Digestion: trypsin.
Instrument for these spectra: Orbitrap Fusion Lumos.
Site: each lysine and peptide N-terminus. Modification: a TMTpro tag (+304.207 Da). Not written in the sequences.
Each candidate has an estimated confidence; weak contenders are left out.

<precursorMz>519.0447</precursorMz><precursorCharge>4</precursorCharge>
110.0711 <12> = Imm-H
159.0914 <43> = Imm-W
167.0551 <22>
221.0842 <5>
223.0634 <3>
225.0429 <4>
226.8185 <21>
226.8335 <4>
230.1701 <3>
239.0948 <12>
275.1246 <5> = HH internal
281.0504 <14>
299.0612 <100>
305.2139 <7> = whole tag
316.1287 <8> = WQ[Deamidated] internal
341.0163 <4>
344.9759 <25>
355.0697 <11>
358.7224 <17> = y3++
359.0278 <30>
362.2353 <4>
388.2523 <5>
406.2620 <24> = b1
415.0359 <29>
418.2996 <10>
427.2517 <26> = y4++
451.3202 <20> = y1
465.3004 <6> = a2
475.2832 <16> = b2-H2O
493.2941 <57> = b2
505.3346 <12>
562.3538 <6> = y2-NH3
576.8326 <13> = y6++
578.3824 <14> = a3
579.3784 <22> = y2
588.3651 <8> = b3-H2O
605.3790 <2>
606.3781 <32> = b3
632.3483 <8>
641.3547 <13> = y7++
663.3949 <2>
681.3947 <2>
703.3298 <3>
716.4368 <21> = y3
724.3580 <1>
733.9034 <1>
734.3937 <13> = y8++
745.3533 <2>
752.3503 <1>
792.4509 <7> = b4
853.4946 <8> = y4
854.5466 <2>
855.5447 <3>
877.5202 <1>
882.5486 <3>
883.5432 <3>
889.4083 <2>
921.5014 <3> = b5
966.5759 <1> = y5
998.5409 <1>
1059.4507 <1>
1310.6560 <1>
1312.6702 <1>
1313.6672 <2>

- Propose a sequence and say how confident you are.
  TSIWQ[Deamidated]WIHHQK (0.99)